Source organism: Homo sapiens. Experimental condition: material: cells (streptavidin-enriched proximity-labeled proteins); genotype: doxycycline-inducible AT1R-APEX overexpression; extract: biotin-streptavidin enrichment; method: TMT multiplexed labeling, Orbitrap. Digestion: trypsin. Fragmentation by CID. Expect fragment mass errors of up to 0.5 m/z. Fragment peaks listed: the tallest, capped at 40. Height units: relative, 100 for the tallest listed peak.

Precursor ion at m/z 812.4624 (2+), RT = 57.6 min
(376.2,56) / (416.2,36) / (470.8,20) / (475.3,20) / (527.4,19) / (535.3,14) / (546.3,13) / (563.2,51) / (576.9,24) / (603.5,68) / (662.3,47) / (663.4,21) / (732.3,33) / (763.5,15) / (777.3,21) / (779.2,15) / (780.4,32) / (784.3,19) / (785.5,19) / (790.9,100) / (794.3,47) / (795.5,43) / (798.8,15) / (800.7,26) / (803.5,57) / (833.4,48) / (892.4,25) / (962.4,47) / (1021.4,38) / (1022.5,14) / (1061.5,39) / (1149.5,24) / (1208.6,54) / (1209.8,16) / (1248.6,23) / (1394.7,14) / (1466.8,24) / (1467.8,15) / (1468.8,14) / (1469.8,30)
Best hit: [TMT6plex]-WFVETEGAVK[TMT6plex]
Reliability: firm
PTMs: a TMT 6/10/11-plex tag on the N-terminus and a TMT 6/10/11-plex tag on K10
Chemical formula: C71[13C]8H120N14[15N]2O20
Bonds covered: 9 of 9
Protein's organism: Homo sapiens
Marked peaks: y_1 (376.2); y_2 (475.3); y_3 (546.3); y_4 (603.5); y_5 (732.3); y_6 (833.4); y_7 (962.4); y_8 (1061.5); y_9 (1208.6); b_1 (416.2); b_2 (563.2); b_3 (662.3); b_5 (892.4); b_6 (1021.4); b_8 (1149.5); b_9 (1248.6); a_2 (535.3); precursor-H2O 2+ (803.5); b_3 13C (663.4); b_6 13C (1022.5)